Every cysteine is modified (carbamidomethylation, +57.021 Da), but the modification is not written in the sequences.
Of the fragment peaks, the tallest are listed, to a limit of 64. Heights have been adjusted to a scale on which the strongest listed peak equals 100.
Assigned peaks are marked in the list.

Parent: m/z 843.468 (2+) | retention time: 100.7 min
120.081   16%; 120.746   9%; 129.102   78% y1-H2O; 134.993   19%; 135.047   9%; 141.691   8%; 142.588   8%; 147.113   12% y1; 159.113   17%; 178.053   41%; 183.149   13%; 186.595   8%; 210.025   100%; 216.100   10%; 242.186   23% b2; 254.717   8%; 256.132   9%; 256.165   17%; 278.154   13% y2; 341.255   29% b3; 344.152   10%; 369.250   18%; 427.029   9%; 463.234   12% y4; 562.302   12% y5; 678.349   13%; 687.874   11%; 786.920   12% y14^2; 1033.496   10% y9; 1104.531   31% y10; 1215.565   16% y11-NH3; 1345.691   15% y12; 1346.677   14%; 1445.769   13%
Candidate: IKVLQAQDDIVNAMK
Estimated confidence: almost certain, 99%
Chemical formula: C73H128N20O23S
Calculated monoisotopic mass: 1684.9182 Da
Intensity explained: 41%
Backbone bonds with an ion: 9 of 14
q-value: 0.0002
Order not shown by the fragments: L4-Q5, Q7-I10, N12-A13

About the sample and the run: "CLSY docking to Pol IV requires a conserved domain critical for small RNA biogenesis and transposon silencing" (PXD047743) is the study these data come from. The biological material was derived from Arabidopsis thaliana. The sample: material: flowers, immunoprecipitated. The peptides result from digestion with trypsin. Instrument: Q Exactive.